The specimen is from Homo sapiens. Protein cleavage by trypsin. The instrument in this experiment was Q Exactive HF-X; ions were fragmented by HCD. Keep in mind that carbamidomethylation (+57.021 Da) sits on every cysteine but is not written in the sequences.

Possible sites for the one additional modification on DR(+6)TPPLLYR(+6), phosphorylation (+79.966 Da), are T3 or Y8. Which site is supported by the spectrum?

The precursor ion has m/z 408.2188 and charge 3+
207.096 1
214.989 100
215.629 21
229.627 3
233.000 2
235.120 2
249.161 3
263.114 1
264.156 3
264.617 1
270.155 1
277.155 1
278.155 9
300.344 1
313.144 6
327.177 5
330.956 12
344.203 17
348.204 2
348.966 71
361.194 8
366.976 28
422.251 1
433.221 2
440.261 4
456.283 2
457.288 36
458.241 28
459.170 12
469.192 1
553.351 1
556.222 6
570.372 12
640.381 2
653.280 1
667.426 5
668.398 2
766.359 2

The assignment to T3 agrees with y2 at 344.203, y3 at 457.288 and y4 at 570.372, while the assignment to Y8 does not. The residue carrying it is T3: DR(+6)T(ph)PPLLYR(+6).

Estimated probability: 0.99
Peak labels:
  457.288 y3
  458.241 b4-H3PO4
  344.203 y2
  570.372 y4
  459.170 b3
  278.155 b2
  361.194 b3-H3PO4
  556.222 b4
  327.177 y2-NH3
  667.426 y5
  440.261 y3-NH3
  229.627 b4-H3PO4(2+)
  766.359 b6
  653.280 b5
  553.351 y4-NH3